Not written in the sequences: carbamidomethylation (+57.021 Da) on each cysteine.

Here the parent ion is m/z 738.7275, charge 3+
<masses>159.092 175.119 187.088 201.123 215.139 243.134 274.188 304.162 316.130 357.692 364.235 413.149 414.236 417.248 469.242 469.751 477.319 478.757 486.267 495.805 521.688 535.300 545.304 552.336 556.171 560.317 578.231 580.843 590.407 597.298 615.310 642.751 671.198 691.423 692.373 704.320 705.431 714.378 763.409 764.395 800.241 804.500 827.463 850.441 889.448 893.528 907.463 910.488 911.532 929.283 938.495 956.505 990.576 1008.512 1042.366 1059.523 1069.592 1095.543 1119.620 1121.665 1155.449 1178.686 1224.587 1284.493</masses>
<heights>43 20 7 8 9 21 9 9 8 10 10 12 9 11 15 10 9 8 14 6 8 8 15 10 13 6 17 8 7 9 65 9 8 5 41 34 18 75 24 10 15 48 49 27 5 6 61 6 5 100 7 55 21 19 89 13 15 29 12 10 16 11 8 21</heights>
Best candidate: LLHLLDVWESTGSAFQLER
Confidence in the match: 99%
Other candidates: none in contention
Mods: none; Monoisotopic mass: 2213.1481 Da; Explained intensity: 34%; Backbone bonds with an ion: 16 of 18; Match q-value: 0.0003; Neutral mass: 2213.161 Da
Fragment annotation: 159.092 -> immonium W | 175.119 -> y1 | 304.162 -> y2 | 364.235 -> b3 | 417.248 -> y3 | 477.319 -> b4 | 545.304 -> y4 | 560.317 -> b9²⁺ | 590.407 -> b5 | 692.373 -> y5 | 705.431 -> b6 | 763.409 -> y6 | 804.500 -> b7 | 850.441 -> y7 | 889.448 -> y8-H2O | 907.463 -> y8 | 990.576 -> b8 | 1008.512 -> y9 | 1095.543 -> y10 | 1119.620 -> b9 | 1224.587 -> y11

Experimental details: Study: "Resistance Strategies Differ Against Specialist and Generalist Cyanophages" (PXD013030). Experimental condition: organism: Synechococcus; treatment: cyanophage infection. Cleavage enzyme: trypsin. Instrument: Q Exactive; fragmentation: HCD.